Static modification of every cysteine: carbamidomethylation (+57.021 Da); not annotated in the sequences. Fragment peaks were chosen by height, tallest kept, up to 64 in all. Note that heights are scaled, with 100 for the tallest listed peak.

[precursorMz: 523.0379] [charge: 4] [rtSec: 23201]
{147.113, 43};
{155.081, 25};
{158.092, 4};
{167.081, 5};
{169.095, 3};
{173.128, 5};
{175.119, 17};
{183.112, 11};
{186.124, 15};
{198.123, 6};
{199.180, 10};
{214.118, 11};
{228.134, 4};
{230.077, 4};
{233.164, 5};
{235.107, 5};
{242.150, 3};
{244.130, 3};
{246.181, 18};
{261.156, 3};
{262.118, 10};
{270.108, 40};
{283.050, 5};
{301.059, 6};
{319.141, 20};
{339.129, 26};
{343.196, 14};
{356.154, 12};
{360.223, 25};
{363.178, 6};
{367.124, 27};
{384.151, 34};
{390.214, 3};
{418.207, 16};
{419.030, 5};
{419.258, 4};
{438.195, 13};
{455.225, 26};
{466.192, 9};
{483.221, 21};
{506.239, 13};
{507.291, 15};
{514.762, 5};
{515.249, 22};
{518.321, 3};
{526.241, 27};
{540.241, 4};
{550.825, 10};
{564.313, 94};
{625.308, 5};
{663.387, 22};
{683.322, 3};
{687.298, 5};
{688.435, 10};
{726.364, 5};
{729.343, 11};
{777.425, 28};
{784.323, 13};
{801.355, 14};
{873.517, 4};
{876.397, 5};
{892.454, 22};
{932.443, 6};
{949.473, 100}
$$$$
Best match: KDVGDVDFLINNAGIVSGKK, 0.90
Modifications: none | Calculated mass: 2088.1215 Da | Mass error: +0.5 ppm | Backbone bonds with an ion: 11 of 19 | Protein: Epidermal retinol dehydrogenase 2 (TRIADDRAFT_62171, B3SD14) | Position in protein: 111-130 | Observed mass: 2088.122 Da
Matched peaks:
147.113  y1
244.130  b2
343.196  b3
419.258  y4
515.249  b5
518.321  y5
550.825  y11²⁺
688.435  y7
729.343  b7
873.517  y9
876.397  b8

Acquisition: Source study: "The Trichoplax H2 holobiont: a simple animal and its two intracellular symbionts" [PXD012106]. The material is from Trichoplax sp. H2. The sample: material: whole animals. The digesting enzyme was trypsin. Measured on Q Exactive (HCD).